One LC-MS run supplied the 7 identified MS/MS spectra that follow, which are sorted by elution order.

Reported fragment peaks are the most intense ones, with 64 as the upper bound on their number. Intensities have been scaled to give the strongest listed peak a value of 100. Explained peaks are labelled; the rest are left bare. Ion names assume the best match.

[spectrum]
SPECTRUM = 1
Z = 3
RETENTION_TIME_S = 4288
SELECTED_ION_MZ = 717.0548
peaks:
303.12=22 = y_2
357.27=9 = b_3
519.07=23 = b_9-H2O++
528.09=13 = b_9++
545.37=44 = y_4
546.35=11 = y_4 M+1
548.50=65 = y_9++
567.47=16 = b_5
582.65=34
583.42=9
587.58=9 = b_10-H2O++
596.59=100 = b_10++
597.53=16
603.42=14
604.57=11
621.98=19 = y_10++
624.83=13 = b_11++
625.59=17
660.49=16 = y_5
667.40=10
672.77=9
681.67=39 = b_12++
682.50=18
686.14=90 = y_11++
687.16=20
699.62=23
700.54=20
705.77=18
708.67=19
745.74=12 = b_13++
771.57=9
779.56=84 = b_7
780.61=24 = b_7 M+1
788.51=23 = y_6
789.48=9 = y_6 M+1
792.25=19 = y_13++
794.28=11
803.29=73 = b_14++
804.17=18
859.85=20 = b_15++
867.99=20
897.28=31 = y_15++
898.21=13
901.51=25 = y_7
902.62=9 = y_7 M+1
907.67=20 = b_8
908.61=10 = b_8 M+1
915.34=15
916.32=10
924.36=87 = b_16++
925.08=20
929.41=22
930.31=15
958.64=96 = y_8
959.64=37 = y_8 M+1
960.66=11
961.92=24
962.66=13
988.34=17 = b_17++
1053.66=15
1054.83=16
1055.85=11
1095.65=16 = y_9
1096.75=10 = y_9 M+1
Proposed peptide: SLRPLPDKFHGLQDIEQR (confidence 99%)
PTMs: none; Chemical formula: C95H153N29O28; Precursor error: -0.7 ppm; Bonds covered: 13 of 17

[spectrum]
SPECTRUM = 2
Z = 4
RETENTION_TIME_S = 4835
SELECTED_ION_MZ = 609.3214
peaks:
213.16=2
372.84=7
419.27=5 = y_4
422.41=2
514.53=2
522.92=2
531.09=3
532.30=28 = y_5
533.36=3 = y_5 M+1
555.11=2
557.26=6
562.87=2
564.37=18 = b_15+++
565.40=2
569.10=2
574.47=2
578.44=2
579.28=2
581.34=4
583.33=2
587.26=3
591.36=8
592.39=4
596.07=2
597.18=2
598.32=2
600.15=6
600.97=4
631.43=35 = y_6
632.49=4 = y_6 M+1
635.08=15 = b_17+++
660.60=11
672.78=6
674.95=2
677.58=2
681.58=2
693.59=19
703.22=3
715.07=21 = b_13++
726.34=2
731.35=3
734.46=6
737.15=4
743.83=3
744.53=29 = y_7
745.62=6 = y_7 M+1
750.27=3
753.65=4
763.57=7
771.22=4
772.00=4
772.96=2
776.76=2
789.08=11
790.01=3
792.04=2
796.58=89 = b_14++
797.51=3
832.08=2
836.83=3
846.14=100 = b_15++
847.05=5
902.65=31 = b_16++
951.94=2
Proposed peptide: NKVTYTPHVDTGDYVIVINASK (confidence 90%)
PTMs: none; Chemical formula: C109H172N28O35; Precursor error: +1.0 ppm; Bonds covered: 6 of 21; Source protein: Large ribosomal subunit protein uL13 (rplM, A6QJ60); Taxon: Staphylococcus aureus

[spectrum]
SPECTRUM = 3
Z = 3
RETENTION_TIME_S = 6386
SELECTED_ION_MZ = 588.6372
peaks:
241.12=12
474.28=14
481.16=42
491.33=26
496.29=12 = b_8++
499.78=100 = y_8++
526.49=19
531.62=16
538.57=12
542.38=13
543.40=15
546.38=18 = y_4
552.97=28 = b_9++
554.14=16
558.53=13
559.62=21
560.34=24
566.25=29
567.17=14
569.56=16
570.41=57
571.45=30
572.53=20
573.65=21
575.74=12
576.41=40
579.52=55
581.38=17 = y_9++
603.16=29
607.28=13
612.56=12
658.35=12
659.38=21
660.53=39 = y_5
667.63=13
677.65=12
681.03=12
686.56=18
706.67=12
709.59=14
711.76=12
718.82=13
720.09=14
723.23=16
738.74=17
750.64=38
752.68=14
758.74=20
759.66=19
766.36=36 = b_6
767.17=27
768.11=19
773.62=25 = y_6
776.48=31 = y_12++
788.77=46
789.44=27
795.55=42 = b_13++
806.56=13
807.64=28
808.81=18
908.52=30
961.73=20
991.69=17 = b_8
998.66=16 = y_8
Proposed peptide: IVDFQYPQLNEIER (confidence 99%)
PTMs: none; Chemical formula: C80H122N20O25; Precursor error: +0.4 ppm; Bonds covered: 7 of 13; Source protein: Peroxide-responsive repressor PerR (perR, Q9RQL3); Taxon: Staphylococcus aureus

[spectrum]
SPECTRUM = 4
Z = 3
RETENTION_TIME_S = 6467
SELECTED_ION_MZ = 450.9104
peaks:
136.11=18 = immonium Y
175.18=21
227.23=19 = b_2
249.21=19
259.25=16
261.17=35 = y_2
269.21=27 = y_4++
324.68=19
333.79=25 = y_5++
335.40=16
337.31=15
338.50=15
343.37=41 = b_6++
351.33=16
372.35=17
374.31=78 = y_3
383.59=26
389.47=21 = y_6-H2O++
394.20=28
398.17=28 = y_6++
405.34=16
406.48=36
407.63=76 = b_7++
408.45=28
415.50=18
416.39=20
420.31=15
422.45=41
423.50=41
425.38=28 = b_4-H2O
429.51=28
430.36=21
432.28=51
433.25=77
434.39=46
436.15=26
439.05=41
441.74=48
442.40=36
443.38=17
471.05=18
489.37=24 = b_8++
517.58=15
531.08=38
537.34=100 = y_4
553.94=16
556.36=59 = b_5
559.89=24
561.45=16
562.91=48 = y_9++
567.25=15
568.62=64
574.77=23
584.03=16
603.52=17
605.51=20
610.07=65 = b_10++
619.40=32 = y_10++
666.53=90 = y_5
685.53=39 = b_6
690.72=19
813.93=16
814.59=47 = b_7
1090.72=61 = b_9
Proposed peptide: LISELEEYIKN (confidence 99%)
PTMs: none; Chemical formula: C61H99N13O21; Precursor error: +1.1 ppm; Bonds covered: 8 of 10; Source protein: HTH-type transcriptional regulator SarR (sarR, Q7A2M3); Taxon: Staphylococcus aureus

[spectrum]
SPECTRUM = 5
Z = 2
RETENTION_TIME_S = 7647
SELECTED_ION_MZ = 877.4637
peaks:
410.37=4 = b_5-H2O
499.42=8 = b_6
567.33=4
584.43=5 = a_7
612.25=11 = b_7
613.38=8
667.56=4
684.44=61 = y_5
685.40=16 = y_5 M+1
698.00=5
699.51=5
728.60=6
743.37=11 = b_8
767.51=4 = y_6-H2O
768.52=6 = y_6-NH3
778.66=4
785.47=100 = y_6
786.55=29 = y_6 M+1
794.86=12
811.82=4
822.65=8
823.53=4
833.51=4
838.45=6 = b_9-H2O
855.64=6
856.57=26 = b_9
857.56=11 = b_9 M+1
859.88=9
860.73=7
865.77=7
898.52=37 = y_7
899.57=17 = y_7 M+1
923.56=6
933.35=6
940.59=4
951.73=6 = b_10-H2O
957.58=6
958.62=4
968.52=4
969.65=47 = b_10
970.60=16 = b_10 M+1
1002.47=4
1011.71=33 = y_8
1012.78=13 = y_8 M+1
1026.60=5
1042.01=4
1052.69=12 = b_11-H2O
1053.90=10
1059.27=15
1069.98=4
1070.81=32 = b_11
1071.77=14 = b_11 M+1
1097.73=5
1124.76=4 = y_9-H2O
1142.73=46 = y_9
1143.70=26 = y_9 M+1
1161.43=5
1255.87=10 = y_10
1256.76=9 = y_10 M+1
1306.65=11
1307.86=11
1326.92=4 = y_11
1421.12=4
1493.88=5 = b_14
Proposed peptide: ALGADAIMLITPYYNK (confidence 99%)
PTMs: none; Chemical formula: C81H128N18O23S; Precursor error: +0.5 ppm; Bonds covered: 8 of 15; Source protein: 4-hydroxy-tetrahydrodipicolinate synthase (dapA, A6QGU6); Taxon: Staphylococcus aureus

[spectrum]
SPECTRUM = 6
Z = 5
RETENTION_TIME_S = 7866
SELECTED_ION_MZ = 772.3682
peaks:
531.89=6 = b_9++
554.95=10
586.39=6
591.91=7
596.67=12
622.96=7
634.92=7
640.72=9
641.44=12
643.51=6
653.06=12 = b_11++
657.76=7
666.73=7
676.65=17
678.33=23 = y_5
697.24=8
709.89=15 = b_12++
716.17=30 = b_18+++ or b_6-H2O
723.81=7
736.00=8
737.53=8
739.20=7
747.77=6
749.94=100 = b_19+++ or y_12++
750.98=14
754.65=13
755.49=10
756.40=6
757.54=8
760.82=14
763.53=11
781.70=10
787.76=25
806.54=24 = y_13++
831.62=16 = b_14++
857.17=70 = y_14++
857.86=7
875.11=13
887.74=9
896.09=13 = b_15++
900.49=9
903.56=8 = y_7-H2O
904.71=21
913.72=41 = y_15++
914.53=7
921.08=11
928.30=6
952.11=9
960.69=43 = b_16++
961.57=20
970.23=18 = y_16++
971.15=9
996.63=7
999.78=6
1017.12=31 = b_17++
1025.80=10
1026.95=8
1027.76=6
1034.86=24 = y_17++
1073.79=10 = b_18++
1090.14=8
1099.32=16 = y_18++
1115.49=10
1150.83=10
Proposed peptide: TEHNHDSQLEINNEEELLTLFDEEGNEVLYRK (confidence 90%)
PTMs: none; Chemical formula: C165H253N45O62; Precursor error: +0.5 ppm; Bonds covered: 10 of 31; Source protein: UPF0473 protein NWMN_1516 (NWMN_1516, A6QHF6); Taxon: Staphylococcus aureus

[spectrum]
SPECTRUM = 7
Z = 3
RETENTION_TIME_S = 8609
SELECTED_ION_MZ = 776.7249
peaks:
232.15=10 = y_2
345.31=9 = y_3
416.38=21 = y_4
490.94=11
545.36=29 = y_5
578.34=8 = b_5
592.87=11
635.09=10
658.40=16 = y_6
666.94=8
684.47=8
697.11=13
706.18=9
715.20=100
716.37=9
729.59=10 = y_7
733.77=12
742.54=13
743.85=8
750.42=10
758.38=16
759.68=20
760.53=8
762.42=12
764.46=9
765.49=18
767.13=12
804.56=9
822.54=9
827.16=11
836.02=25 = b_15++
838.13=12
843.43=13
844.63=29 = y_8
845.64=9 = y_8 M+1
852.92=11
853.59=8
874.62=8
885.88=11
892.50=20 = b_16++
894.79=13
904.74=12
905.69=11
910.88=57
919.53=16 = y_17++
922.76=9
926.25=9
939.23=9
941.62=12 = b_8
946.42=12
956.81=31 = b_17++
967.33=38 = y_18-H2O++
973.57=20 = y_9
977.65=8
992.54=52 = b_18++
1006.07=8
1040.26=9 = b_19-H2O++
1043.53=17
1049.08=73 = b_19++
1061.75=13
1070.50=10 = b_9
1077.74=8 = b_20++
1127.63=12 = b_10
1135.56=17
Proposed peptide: LTYLSTVYEGDLEDALEALGR (confidence 99%)
PTMs: none; Chemical formula: C103H162N24O37; Precursor error: -0.2 ppm; Bonds covered: 14 of 20; Source protein: Glutamate synthase, large subunit (gltB, A0A0H3KEH4); Taxon: Staphylococcus aureus

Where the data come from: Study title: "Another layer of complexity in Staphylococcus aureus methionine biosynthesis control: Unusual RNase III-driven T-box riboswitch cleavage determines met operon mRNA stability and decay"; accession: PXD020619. Taxonomy: Staphylococcus aureus subsp. aureus str. Newman. The digestion used trypsin. Which fragmentation method? CID. The fragment scans are low resolution (about ±0.5 m/z).